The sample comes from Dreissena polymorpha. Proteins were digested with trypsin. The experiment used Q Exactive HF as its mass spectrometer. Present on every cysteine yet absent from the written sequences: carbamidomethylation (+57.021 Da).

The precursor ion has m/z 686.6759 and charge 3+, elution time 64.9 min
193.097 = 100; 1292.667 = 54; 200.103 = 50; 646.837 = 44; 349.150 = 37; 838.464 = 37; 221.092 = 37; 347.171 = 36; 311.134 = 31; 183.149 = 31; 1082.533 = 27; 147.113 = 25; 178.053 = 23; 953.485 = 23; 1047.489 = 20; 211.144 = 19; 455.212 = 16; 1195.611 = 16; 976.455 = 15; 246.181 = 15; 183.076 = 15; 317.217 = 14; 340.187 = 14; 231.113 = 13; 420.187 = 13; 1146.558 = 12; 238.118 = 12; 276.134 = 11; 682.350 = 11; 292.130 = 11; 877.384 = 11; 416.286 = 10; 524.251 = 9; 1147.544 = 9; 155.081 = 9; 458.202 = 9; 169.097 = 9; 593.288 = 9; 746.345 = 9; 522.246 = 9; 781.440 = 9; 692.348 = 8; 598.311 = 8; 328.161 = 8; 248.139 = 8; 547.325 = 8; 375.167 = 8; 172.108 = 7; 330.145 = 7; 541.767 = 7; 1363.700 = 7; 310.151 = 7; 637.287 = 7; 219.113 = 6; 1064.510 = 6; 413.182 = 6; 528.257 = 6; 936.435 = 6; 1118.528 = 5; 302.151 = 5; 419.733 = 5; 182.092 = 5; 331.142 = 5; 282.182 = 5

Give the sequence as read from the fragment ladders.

Charge 3+ and m/z 686.6759 put the neutral mass of the precursor at 2057.006 Da.

From a start of water plus a proton (19.018), the y ions read from the C-terminal end:
y1 147.113: +128.095 = K
y2 246.181: +99.068 = V
y3 317.217: +71.036 = A
y4 416.286: +99.069 = V
y5 547.325: +131.039 = M
y7 781.440: +234.115 = a gap that fits A + Y, or F + S, or H + P (order open)
y8 838.464: +57.024 = G
y9 953.485: +115.021 = D
y10 1082.533: +129.048 = E
y11 1195.611: +113.078 = L/I
y12 1292.667: +97.056 = P
y13 1363.700: +71.033 = A
Interval from the last y ion to the full peptide (MH+): 694.31 = an open gap

Stepping through the b ions from the N-terminus, beginning from a proton (1.007):
b2 221.092: +220.085 = a gap that fits G + Y (order open)
b3 349.150: +128.058 = Q
b4 420.187: +71.037 = A

Joining the ladders at b 420.187 and y 1363.700: 275.13 = a gap that fits F + Q, or K + M(+15.99) (order open)

Sequence with mass gaps: [220.085 Da]QA[275.13 Da]APLEDG[234.115 Da]MVAVK. I and L are not distinguished.

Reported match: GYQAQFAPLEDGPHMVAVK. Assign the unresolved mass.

220.085 Da is GY, whose residues add up to 220.085.
275.13 Da is QF, whose residues add up to 275.127.
234.115 Da is PH, whose residues add up to 234.112.
Whole peptide: calculated 2057.004 Da, measured 2057.006.

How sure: confident
What each peak is: a2 193.10, y12 1292.67, internal QA 200.10, y12^2+ 646.84, b3 349.15, y8 838.46, b2 221.09, internal AQF 347.17, internal PL-CO 183.15, y10 1082.53, y1 147.11, y9 953.49, internal PL 211.14, internal PLED 455.21, y11 1195.61, y2 246.18, y3 317.22, internal PLE 340.19, b4 420.19, internal QF 276.13, y13^2+ 682.35, internal YQ 292.13, y4 416.29, internal GP 155.08, internal AP 169.10, y7 781.44, y11^2+ 598.31, internal QAQ 328.16, internal QF-CO 248.14, y5 547.33, internal QA-CO 172.11, y10^2+ 541.77, y13 1363.70, internal FA 219.11, y10-H2O 1064.51, internal MVA 302.15, y8^2+ 419.73, b3-H2O 331.14, internal APL 282.18